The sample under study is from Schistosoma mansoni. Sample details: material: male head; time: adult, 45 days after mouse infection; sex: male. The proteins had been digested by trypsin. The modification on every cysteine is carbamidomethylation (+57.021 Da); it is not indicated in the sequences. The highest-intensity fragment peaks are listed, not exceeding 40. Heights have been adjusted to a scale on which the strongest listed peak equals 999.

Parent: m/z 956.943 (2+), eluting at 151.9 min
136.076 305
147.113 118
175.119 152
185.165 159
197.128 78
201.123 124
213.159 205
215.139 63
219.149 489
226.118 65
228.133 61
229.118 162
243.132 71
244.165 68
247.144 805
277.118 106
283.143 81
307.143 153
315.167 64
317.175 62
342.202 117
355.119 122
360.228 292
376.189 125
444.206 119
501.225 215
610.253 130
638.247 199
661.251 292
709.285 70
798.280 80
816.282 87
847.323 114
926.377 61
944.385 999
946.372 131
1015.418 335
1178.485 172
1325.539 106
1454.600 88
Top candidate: FVLVEFYAPWCGHCK - 0.99
PTMs: only the fixed ones | Matched intensity: 83% | Backbone bonds with an ion: 13 of 14 | Order taken from the database: F1-V2
Annotation:
136.076  Y immonium
147.113  y1
185.165  int. VL-28
201.123  int. VE-28
213.159  int. VL
219.149  a2
229.118  int. VE
247.144  b2
277.118  int. EF
307.143  y2
342.202  int. LVE
355.119  int. CGH
360.228  b3
376.189  int. VEF
444.206  y3
501.225  y4
638.247  int. PWCGH
661.251  y5
798.280  int. PWCGHC
847.323  y6
944.385  y7
1015.418  y8
1178.485  y9
1325.539  y10
1454.600  y11